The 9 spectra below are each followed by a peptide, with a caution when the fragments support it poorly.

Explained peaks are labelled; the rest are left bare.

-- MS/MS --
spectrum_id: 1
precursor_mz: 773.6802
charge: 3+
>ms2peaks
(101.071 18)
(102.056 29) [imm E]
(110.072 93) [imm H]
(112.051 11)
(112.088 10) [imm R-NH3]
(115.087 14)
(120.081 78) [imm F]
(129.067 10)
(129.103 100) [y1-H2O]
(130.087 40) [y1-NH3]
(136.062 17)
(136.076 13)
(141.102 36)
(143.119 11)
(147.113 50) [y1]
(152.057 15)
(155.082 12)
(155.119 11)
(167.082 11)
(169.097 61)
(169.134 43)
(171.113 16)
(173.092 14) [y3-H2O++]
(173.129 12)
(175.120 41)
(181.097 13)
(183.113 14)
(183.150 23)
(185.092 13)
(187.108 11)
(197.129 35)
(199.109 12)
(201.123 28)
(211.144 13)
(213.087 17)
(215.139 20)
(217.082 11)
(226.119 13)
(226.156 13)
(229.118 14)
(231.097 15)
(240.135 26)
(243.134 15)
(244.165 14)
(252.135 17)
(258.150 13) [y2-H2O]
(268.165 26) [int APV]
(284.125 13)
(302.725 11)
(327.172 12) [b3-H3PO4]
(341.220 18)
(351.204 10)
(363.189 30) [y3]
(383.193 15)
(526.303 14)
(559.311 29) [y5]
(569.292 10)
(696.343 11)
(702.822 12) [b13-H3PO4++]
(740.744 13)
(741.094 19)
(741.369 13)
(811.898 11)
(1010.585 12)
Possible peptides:
1. RT(+79.97)STGTFFSAHNDWAPVSEK selected as M+1	unlikely
2. RTSTGTFFS(+79.97)AHNDWAPVSEK selected as M+1	unlikely
3. RTS(+79.97)TGTFFSAHNDWAPVSEK selected as M+1	unlikely
4. RTSTGT(+79.97)FFSAHNDWAPVSEK selected as M+1	unlikely
Precursor neutral mass: 2318.019 Da (M+1 peak)

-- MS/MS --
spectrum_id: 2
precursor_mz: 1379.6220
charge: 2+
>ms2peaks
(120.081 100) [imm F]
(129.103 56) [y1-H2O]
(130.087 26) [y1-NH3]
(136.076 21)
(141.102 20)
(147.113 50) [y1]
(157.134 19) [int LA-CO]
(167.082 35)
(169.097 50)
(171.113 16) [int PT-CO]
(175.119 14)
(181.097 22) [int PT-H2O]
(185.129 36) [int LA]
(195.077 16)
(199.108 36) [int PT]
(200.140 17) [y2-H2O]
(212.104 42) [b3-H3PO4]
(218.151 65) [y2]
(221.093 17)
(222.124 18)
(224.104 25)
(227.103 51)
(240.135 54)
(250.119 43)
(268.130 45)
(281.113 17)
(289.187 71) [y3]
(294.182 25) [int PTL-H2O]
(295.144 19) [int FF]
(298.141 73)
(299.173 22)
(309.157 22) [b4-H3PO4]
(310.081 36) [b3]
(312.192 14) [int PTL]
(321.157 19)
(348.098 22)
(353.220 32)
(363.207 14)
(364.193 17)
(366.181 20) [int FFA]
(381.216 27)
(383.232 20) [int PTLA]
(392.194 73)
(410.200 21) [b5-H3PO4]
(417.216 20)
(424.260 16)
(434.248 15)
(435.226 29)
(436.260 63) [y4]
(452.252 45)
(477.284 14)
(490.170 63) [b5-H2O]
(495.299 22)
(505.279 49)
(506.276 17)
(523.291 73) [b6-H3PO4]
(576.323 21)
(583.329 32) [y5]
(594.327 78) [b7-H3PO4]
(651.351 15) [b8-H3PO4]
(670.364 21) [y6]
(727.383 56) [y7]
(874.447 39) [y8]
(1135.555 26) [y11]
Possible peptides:
1. AAS(+79.97)PTLAGSNLDEGGSNGGFFGSFFAAK selected as M+1	confident
Taxon: Neurospora crassa
Precursor neutral mass: 2757.229 Da (M+1 peak)

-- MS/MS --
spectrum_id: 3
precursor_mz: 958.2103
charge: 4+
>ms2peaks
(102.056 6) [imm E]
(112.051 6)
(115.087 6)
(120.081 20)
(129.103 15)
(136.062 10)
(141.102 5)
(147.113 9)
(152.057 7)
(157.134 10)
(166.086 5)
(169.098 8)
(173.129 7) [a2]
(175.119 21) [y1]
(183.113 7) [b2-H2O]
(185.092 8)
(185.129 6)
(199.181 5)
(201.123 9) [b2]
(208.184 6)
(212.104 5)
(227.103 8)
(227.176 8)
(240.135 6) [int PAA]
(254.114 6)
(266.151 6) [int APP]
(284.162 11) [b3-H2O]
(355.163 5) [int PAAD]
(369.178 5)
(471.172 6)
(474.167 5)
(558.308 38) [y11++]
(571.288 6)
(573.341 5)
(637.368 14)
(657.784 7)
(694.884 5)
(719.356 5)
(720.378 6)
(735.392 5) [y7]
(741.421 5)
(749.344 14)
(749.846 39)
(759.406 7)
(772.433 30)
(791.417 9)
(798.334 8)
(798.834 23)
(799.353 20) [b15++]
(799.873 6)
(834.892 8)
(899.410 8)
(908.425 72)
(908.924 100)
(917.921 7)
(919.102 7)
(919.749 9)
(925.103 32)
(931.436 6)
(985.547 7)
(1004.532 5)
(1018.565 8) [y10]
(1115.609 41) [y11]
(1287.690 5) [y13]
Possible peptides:
1. VTTPAADVPSHT(+79.97)PDQEEQAVSTTVTAPPSVASTTSIR selected as M+1	unlikely
2. VTT(+79.97)PAADVPSHTPDQEEQAVSTTVTAPPSVASTTSIR selected as M+1	unlikely
3. VTTPAADVPS(+79.97)HTPDQEEQAVSTTVTAPPSVASTTSIR selected as M+1	unlikely
Precursor neutral mass: 3828.812 Da (M+1 peak)

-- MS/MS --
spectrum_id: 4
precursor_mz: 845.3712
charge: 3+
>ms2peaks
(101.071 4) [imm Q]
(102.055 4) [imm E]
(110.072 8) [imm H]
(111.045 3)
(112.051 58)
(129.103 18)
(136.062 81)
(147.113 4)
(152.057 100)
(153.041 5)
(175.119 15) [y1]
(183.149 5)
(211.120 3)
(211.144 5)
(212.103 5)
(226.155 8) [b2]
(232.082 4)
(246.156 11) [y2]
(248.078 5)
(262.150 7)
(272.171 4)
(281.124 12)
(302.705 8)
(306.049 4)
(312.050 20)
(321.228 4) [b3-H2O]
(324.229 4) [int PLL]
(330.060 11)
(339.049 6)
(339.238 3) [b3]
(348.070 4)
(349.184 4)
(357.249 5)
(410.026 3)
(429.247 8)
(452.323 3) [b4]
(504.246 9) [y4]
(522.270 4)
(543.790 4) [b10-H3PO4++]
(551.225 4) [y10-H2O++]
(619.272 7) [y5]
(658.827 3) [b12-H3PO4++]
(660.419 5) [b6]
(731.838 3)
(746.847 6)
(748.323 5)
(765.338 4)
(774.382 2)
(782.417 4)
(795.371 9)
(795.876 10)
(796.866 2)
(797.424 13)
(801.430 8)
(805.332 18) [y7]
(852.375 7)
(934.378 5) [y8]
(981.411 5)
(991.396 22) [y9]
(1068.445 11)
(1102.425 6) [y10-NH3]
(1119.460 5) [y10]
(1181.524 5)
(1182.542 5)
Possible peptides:
1. KPLLAHQNS(+79.97)DTEQGEGEDEEAR selected as M+1	probable
2. KPLLAHQNSDT(+79.97)EQGEGEDEEAR selected as M+1	unlikely
Taxon: Neurospora crassa
Precursor neutral mass: 2533.092 Da (M+1 peak)

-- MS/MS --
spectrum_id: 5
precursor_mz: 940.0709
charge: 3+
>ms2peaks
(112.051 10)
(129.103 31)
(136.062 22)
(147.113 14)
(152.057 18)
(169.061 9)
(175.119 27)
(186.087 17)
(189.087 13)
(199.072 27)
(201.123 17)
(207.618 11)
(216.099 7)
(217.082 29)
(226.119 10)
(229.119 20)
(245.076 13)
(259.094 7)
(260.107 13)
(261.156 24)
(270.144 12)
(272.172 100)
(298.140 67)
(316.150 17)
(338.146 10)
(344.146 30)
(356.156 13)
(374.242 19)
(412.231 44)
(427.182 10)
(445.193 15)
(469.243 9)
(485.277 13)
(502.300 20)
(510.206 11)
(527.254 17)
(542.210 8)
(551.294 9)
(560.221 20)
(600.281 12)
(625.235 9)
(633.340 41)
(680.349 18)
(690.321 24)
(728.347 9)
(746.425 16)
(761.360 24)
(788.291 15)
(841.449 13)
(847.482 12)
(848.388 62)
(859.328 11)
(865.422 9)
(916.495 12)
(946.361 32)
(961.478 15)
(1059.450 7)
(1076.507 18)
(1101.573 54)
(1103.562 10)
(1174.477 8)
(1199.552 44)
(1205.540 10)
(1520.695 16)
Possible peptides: no reliable match
Precursor neutral mass: 2817.191 Da

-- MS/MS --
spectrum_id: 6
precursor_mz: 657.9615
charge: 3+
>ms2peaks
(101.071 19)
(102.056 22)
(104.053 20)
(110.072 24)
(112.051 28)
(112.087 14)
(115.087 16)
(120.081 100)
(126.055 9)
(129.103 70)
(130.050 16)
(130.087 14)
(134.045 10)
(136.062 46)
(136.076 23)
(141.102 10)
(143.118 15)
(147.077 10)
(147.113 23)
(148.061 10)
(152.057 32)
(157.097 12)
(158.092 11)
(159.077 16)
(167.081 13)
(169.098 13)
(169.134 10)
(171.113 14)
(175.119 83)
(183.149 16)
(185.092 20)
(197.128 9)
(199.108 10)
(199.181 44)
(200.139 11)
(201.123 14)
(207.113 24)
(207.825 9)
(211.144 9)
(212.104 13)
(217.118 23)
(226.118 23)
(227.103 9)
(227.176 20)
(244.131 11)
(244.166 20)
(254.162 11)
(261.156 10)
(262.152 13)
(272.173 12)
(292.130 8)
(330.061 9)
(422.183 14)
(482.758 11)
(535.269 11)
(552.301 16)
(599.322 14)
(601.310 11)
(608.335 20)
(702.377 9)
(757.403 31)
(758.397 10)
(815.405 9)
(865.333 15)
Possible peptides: none found
Precursor neutral mass: 1970.863 Da

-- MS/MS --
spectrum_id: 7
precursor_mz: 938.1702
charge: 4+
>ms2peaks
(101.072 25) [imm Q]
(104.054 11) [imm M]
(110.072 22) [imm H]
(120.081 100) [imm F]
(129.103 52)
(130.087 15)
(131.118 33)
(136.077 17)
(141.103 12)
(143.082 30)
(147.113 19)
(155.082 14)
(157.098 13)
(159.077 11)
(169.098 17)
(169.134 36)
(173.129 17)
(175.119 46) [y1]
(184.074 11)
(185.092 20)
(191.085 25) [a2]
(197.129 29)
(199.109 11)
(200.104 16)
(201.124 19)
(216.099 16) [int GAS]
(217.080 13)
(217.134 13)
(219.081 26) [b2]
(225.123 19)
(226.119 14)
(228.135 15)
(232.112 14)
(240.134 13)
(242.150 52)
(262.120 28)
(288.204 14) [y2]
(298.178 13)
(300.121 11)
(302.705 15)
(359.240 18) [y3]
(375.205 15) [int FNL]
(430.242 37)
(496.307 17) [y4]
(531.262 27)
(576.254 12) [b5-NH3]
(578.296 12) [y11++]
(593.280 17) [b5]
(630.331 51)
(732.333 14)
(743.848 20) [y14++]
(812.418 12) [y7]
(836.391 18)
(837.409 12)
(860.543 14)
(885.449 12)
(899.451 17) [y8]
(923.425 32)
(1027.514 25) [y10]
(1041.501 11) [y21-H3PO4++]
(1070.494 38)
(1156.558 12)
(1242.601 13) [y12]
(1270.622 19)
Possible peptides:
1. SMFNLLC(+57.02)VSETAQSPVT(+79.97)GASTPM(+15.99)SQGASANMHALR selected as M+2	unlikely
2. SMFNLLC(+57.02)VSETAQS(+79.97)PVTGASTPM(+15.99)SQGASANMHALR selected as M+2	unlikely
3. SMFNLLC(+57.02)VSETAQSPVTGAST(+79.97)PM(+15.99)SQGASANMHALR selected as M+2	unlikely
4. SMFNLLC(+57.02)VS(+79.97)ETAQSPVTGASTPM(+15.99)SQGASANMHALR selected as M+2	unlikely
Precursor neutral mass: 3748.652 Da (M+2 peak)

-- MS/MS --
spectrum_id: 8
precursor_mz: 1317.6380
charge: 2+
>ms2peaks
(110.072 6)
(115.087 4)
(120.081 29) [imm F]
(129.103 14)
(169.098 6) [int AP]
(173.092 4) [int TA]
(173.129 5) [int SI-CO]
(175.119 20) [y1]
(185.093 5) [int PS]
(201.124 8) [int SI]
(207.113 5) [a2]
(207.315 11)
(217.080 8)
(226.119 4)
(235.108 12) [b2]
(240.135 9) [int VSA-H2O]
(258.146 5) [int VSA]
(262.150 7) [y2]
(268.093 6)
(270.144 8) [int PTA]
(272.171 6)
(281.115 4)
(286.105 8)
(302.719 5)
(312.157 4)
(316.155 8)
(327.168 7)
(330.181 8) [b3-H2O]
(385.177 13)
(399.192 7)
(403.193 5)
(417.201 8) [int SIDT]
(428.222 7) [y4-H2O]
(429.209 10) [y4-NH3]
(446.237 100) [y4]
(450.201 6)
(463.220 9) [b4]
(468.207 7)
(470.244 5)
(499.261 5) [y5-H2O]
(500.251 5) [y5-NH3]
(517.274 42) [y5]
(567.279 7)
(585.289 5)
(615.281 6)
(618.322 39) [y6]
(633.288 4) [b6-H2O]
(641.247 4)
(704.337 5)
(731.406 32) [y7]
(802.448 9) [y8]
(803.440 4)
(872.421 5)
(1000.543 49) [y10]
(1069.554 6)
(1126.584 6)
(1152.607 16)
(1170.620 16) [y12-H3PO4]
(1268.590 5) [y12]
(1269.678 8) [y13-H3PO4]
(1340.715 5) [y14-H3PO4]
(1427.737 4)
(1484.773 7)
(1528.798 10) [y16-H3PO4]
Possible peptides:
1. FSIDTSVSAVTSAVTS(+79.97)PTALTAPSSR selected as M+1	probable
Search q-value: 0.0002
Taxon: Neurospora crassa
Precursor neutral mass: 2633.261 Da (M+1 peak)

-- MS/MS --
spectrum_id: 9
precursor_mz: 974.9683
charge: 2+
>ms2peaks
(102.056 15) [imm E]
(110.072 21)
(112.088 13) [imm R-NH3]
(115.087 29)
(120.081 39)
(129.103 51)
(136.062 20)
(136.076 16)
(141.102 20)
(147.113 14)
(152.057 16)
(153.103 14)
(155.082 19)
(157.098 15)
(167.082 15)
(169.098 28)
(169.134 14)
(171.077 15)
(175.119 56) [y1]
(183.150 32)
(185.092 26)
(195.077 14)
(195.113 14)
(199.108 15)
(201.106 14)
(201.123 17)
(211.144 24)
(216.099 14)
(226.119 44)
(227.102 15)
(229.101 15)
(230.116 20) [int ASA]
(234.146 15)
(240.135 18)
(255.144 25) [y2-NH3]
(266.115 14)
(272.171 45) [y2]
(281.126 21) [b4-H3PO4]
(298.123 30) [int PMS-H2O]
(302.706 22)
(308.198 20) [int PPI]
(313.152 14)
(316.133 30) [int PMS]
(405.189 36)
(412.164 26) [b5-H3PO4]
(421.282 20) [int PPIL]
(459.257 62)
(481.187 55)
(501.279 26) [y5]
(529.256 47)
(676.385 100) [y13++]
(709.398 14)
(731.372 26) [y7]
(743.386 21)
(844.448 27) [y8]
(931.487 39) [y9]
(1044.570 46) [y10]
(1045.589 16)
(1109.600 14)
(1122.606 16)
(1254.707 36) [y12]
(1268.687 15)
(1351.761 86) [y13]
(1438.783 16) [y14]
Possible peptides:
1. S(+79.97)GGPMSPPILSLTEASAPR selected as M+1	probable
2. SGGPMS(+79.97)PPILSLTEASAPR selected as M+1	unlikely
Taxon: Neurospora crassa
Precursor neutral mass: 1947.922 Da (M+1 peak)

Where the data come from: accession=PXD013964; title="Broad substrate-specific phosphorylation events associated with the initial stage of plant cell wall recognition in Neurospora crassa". In terms of species, the sample is from Neurospora crassa. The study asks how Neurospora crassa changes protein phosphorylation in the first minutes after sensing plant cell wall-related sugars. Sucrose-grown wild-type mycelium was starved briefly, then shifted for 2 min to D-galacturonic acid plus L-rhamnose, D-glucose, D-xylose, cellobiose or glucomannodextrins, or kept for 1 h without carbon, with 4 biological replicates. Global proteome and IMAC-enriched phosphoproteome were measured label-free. Proteolytic enzyme: trypsin. Instrument = Q Exactive.